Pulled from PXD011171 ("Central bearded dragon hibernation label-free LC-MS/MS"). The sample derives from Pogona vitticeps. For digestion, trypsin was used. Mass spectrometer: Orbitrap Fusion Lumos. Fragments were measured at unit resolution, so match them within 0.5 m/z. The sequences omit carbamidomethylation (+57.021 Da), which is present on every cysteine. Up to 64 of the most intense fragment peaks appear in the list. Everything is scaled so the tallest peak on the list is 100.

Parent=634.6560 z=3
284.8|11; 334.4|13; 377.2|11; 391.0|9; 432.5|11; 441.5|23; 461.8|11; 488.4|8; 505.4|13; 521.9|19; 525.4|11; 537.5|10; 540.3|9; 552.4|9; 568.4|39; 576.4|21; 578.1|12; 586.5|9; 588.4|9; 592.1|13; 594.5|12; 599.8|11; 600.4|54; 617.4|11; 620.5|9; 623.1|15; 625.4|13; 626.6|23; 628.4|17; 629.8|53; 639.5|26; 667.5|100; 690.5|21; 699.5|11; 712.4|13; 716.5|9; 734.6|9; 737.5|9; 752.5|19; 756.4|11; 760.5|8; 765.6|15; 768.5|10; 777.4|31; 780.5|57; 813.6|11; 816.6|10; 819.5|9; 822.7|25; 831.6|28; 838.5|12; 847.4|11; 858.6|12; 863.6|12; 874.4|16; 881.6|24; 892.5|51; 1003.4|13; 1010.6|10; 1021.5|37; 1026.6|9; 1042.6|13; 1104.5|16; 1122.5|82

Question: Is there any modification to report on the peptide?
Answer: Modifications to report: none.

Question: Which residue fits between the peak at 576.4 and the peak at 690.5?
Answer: Peak-to-peak difference 114.1; matches asparagine (N), residue mass 114.0.

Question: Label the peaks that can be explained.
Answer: 377.2 (y3); 505.4 (y4); 576.4 (y5); 690.5 (y6); 777.4 (y7); 892.5 (y8); 1021.5 (y9); 1122.5 (y10); 858.6 (y15 2+); 568.4 (b5); 284.8 (b5 2+); 667.5 (b6); 334.4 (b6 2+); 391.0 (b7 2+); 881.6 (b8); 441.5 (b8 2+); 1010.6 (b9); 699.5 (b13 2+); 432.5 (b8-H2O 2+); 639.5 (a6); 752.5 (a7); 780.5 (b7 or y14 2+)

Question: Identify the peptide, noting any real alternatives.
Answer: SVRPQVITEDSNAQETK (0.99)

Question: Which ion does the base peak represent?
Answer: The ion b6 gives the peak at m/z 667.5; it corresponds to the first 6 residues (SVRPQV), charge 1+.

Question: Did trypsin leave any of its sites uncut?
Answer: None were missed.

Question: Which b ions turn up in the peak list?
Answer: b5, b6, b7, b8, b9 and b13.

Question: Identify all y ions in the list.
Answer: y3, y4, y5, y6, y7, y8, y9, y10 and y15.